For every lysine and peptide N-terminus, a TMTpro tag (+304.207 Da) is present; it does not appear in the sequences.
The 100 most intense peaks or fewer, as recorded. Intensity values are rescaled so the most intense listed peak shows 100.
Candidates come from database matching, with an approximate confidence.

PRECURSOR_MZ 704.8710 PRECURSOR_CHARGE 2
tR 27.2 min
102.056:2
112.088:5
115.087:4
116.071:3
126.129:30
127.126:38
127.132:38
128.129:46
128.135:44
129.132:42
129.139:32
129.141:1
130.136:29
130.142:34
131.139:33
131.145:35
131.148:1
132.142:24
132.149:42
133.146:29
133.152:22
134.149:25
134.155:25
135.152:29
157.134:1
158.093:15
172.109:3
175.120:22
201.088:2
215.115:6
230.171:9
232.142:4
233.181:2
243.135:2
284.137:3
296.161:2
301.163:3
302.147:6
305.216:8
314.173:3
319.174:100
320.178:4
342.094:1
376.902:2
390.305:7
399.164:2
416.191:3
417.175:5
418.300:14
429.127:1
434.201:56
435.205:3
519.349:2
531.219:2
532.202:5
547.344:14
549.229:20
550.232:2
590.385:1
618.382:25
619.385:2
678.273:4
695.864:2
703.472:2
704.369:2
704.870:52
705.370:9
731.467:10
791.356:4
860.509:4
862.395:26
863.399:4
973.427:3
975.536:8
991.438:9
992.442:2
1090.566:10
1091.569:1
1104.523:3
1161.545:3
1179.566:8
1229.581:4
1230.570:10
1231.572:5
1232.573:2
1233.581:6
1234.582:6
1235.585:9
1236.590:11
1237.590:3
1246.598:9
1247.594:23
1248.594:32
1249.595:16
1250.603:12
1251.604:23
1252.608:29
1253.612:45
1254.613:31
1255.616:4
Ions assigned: y1+ +R = 175.120; y2+ +G = 232.142; y3+ +S = 319.174; y4+ +D = 434.201; y5+ +D = 549.229; y6+ +E = 678.273; y7+ +I = 791.356; y8+ +A = 862.395; y9+ +E = 991.438; b1+ +L = 418.300; b2+ +E = 547.344; b3+ +A = 618.382; b4+ +I = 731.467; b5+ +E = 860.509; b6+ +D = 975.536; b7+ +D = 1090.566; y1-NH3+ = 158.093; y2-NH3+ = 215.115; y3-H2O+ = 301.163; y3-NH3+ = 302.147; y4-H2O+ = 416.191; y4-NH3+ = 417.175; y5-H2O+ = 531.219; y5-NH3+ = 532.202; y9-H2O+ = 973.427; a1+ = 390.305; a2+ = 519.349; a3+ = 590.385; a4+ = 703.472; parent-H2O++ = 695.864; parent++ = 704.870; internal-EA = 201.088; internal-IE = 243.135; internal-EAI-H2O = 296.161; internal-EAI = 314.173; imm(E) = 102.056; imm(R-NH3) = 112.088; cleaved tag = 305.216; reporter = 126.129; reporter = 127.126; reporter = 127.132; reporter = 128.129; reporter = 128.135; reporter = 129.132; reporter = 129.139; reporter = 129.141; reporter = 130.136; reporter = 130.142; reporter = 131.139; reporter = 131.145; reporter = 131.148; reporter = 132.142; reporter = 132.149; reporter = 133.146; reporter = 133.152; reporter = 134.149; reporter = 134.155; reporter = 135.152; y3+ iso1 = 320.178; y4+ iso1 = 435.205; y5+ iso1 = 550.232; b3+ iso1 = 619.385; parent++ iso1 = 705.370; y8+ iso1 = 863.399; y9+ iso1 = 992.442; b7+ iso1 = 1091.569
Top hit: LEAIEDDSGR
Match confidence: 99%
Other possibilities: none
Modifications: only the fixed ones
Chemical formula: C52[13C]7H98N14[15N]2O23
Bond coverage: 9 of 9
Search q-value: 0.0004
Source protein: Ubiquitin carboxyl-terminal hydrolase 14 (Usp14, Q9JMA1)
Protein positions: 215-224
Species: Mus musculus
Measured neutral mass: 1407.727 Da

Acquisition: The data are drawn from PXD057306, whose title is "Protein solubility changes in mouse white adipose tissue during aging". Origin (species): Mus musculus. Experimental condition: run type: fraction series; material: white adipose tissue; fraction: basic pH reverse phase fraction 12. Peptides were produced with trypsin as the protease. The spectra come from Q Exactive HF, and fragmentation was by HCD.